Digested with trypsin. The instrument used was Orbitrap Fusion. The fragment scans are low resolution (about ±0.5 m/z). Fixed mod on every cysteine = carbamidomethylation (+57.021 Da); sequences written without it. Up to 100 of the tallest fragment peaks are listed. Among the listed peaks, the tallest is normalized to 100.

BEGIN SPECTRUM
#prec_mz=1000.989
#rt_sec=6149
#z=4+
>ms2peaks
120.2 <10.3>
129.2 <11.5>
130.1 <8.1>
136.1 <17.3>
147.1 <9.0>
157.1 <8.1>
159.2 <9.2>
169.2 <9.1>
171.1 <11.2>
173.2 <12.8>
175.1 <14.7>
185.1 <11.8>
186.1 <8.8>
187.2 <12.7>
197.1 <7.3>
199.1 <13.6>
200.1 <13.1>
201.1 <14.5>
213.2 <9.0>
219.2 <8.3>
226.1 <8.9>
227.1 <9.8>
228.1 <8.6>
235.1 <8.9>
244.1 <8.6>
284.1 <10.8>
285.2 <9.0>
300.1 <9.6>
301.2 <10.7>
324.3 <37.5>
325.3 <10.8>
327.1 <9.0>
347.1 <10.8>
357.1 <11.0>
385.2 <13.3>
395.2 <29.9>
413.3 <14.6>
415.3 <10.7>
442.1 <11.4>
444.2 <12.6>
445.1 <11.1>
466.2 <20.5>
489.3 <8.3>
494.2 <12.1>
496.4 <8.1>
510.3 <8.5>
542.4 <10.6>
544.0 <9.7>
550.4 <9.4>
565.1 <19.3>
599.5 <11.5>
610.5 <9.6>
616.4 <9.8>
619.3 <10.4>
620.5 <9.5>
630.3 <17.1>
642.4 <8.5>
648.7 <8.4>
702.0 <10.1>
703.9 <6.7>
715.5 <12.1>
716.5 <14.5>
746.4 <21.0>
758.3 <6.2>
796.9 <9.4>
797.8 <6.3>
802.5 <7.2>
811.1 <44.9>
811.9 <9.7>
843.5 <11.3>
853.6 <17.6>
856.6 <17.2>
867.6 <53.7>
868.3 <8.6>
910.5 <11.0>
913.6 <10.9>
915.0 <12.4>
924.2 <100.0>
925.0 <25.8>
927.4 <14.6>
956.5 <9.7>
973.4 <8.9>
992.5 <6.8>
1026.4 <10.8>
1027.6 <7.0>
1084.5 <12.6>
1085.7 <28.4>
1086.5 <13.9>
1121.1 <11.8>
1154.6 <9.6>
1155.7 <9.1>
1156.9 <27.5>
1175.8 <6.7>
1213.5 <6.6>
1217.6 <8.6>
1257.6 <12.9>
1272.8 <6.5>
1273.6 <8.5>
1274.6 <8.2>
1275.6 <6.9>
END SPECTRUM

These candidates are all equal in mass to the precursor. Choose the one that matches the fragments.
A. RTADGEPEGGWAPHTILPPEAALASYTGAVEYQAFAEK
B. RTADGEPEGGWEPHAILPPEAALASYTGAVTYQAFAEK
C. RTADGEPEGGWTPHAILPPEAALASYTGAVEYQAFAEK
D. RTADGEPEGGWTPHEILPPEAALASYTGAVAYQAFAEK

Answer: D

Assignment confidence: almost certain
Fragment annotation:
* 924.2 = b17(2+)
* 867.6 = b16(2+)
* 811.1 = b15(2+)
* 1085.7 = b20(2+)
* 746.4 = b14(2+)
* 136.1 = immonium Y
* 856.6 = y7 or b8
* 630.3 = b6
* 927.4 = y8
* 1257.6 = b12
* 444.2 = b4
* 494.2 = y4
* 1121.1 = b21(2+)
* 129.2 = a1 or y1-18
* 913.6 = b9
* 347.1 = y3
* 301.2 = a3
* 120.2 = immonium F
* 1154.6 = y11
* 159.2 = immonium W
* 147.1 = y1